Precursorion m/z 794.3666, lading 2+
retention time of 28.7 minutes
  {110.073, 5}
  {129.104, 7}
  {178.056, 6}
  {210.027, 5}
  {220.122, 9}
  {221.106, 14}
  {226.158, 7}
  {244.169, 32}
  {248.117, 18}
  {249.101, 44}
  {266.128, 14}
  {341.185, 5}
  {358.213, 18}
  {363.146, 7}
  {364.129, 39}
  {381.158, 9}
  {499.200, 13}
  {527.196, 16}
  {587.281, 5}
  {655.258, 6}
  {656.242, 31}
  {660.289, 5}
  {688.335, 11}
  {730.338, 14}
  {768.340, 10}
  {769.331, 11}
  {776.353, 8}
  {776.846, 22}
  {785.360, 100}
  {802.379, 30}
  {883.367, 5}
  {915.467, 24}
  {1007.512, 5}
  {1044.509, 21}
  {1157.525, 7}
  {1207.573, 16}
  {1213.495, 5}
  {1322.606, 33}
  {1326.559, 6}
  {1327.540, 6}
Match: QHDYEINTNDNPK
P(correct): 99%
Also possible: none close
Monoisotopic mass: 1586.6961 Da | Intensity explained: 86% | Bonds covered: 10 of 12 | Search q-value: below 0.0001 | Measured neutral mass: 1586.719 Da
Fragment assignments: 785.360 = precursor-H2O^2 | 249.101 = b2-NH3 | 364.129 = b3-NH3 | 1322.606 = y11 | 244.169 = y2 | 656.242 = b5-NH3 | 802.379 = y7 | 915.467 = y8 | 1044.509 = y9 | 248.117 = b2-H2O | 358.213 = y3 | 1207.573 = y10 | 527.196 = b4-NH3 | 730.338 = y12^2 | 266.128 = b2 | 769.331 = b6-NH3 | 688.335 = y6 | 768.340 = b6-H2O | 381.158 = b3 | 363.146 = b3-H2O | 129.104 = y1-H2O | 226.158 = y2-H2O | 655.258 = b5-H2O | 1326.559 = b11-H2O | 1327.540 = b11-NH3 | 587.281 = y5 | 341.185 = y3-NH3 | 110.073 = imm H | 1213.495 = b10-NH3 | 883.367 = b7-NH3

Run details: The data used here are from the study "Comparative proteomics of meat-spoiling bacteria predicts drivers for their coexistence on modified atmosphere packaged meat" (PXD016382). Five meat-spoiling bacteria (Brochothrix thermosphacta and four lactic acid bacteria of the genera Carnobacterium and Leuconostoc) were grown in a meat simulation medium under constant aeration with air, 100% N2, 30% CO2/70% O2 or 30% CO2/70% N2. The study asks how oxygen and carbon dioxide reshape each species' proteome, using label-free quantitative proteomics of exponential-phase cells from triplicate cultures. Sample details: material: bacterial cells; medium: meat simulation medium; time: exponential growth phase. Digestion was done with trypsin. Data were collected with HCD fragmentation on Q Exactive HF-X.